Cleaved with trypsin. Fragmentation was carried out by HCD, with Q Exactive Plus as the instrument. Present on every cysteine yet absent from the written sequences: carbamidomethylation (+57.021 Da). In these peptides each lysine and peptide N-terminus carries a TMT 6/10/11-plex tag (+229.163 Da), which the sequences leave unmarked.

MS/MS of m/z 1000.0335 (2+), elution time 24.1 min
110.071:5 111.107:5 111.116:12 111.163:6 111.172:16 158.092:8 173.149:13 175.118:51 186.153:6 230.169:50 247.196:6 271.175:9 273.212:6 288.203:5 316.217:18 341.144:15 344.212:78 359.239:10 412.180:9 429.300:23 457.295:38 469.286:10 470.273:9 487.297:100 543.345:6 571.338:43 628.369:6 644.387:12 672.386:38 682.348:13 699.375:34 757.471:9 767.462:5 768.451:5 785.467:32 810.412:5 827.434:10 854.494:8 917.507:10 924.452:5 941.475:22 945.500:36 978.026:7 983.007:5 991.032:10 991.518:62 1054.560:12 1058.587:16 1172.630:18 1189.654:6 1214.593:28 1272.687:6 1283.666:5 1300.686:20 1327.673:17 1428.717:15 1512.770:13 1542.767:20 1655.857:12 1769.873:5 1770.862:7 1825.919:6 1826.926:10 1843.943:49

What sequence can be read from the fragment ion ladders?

The neutral mass of the precursor (m/z 1000.0335, 2+) is 1998.052 Da.

y fragments, read from the C-terminus, starting with one water and one proton (19.018):
y1 175.118: +156.100 = R
y2 288.203: +113.085 = L/I
y3 359.239: +71.036 = A
y4 487.297: +128.058 = Q
y6 699.375: +212.078 = maybe D + P; order not shown
y7 827.434: +128.059 = Q
y8 941.475: +114.041 = N
y9 1054.560: +113.085 = L/I
y10 1214.593: +160.033 = C(+57.02)
y11 1327.673: +113.080 = L/I
y12 1428.717: +101.044 = T
y13 1542.767: +114.050 = N
y14 1655.857: +113.090 = L/I
Spacing between the final y ion and MH+: 343.20 = N with the terminal +229.16

b series, N-terminal residue first, counted from a proton (1.007):
b1 344.212: +343.205 = N with the terminal +229.16
b2 457.295: +113.083 = L/I
b3 571.338: +114.043 = N
b4 672.386: +101.048 = T
b5 785.467: +113.081 = L/I
b6 945.500: +160.033 = C(+57.02)
b7 1058.587: +113.087 = L/I
b8 1172.630: +114.043 = N
b9 1300.686: +128.056 = Q
b11 1512.770: +212.084 = maybe D + P; order not shown

The steps fix NLNTLCLNQ<212.084>QALR, where a mass stands for residues that they leave open. Read L as L or I.

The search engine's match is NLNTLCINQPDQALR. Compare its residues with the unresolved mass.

212.084 Da is PD, whose residues add up to 212.080.
Calculated mass 1998.052 Da; observed 1998.052 Da.

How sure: high, 99%
Ion assignments:
158.092	y1-NH3
175.118	y1
230.169	intact tag
271.175	y2-NH3
288.203	y2
316.217	a1
341.144	internal-QPD
344.212	b1
359.239	y3
412.180	internal-PDQA
429.300	a2
457.295	b2
469.286	y4-H2O
470.273	y4-NH3
487.297	y4
543.345	a3
571.338	b3
644.387	a4
672.386	b4
682.348	y6-NH3
699.375	y6
757.471	a5
767.462	b5-H2O
768.451	b5-NH3
785.467	b5
810.412	y7-NH3
827.434	y7
917.507	a6
924.452	y8-NH3
941.475	y8
945.500	b6
991.032	precursor-H2O++
991.518	precursor-NH3++
1054.560	y9
1058.587	b7
1172.630	b8
1214.593	y10
1272.687	a9
1283.666	b9-NH3
1300.686	b9
1327.673	y11
1428.717	y12
1512.770	b11
1542.767	y13
1655.857	y14